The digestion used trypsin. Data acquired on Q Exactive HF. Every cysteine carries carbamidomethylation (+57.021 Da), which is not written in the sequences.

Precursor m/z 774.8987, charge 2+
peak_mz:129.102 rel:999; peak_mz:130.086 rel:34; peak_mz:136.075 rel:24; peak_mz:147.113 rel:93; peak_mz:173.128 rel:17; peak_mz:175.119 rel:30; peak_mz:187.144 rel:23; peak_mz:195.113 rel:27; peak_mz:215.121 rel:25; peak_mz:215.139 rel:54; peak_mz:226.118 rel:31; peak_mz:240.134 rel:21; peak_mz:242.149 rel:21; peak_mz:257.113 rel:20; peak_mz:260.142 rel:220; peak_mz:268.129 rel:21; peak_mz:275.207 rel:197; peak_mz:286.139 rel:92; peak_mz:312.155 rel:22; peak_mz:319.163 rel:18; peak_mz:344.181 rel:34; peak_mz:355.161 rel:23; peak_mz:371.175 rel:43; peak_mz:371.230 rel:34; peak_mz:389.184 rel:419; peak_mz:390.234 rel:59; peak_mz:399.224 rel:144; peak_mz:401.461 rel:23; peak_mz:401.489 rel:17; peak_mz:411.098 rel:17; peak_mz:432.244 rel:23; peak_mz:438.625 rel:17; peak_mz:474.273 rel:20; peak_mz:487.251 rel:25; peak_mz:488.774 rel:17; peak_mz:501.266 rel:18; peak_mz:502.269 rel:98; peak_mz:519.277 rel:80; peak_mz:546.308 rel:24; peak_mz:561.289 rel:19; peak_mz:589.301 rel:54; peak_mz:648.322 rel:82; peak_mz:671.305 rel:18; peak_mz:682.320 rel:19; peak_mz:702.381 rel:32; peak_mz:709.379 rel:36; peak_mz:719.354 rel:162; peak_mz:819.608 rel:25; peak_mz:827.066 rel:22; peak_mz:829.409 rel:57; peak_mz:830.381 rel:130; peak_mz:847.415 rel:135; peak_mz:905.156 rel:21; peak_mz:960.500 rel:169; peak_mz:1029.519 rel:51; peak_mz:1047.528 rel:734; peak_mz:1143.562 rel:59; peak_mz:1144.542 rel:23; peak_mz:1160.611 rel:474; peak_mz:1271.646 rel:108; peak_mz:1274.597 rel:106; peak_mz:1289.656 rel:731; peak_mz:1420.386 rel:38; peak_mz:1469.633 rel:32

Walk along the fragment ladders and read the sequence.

The 2+ precursor at m/z 774.8987 corresponds to a neutral mass of 1547.783 Da.

y ions read from the C-terminal end; the starting point is water plus a proton (19.018):
y1 147.113: +128.095 = K
y2 275.207: +128.094 = K
y3 390.234: +115.027 = D
y4 519.277: +129.043 = E
y5 648.322: +129.045 = E
y6 719.354: +71.032 = A
y7 847.415: +128.061 = Q
y8 960.500: +113.085 = L/I
y9 1047.528: +87.028 = S
y10 1160.611: +113.083 = L/I
y11 1289.656: +129.045 = E
Step from the final y ion to the whole peptide (MH+): 259.13 = a gap that may be K + M (this step gives no order)

Stepping through the b ions from the N-terminus, beginning from a proton (1.007):
b2 260.142: +259.135 = a gap that may be K + M (this step gives no order)
b3 389.184: +129.042 = E
b4 502.269: +113.085 = L/I
b5 589.301: +87.032 = S
b6 702.381: +113.080 = L/I
b ion 1274.597: +572.216 = an open gap
Remaining mass between the last b ion and MH+ - H2O: 256.18 = a mass that would fit K + K

Combined: [259.135]ELSLQAEEDKK. These steps give only the mass of each gap. L is written for L/I.

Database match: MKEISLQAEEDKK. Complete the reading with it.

MK accounts for the 259.135 gap (calc. 259.135).
Its calculated mass is 1547.787 Da, and the precursor gives 1547.783.

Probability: 99%
Marked peaks:
129.102  y1-H2O
130.086  y1-NH3
147.113  y1
242.149  int. LQ
260.142  b2
275.207  y2
371.175  b3-H2O
371.230  int. KEI
389.184  b3
390.234  y3
474.273  a4
501.266  y4-H2O
502.269  b4
519.277  y4
589.301  b5
648.322  y5
702.381  b6
709.379  y12++
719.354  y6
829.409  y7-H2O
830.381  y7-NH3
847.415  y7
960.500  y8
1029.519  y9-H2O
1047.528  y9
1160.611  y10
1271.646  y11-H2O
1274.597  b11
1289.656  y11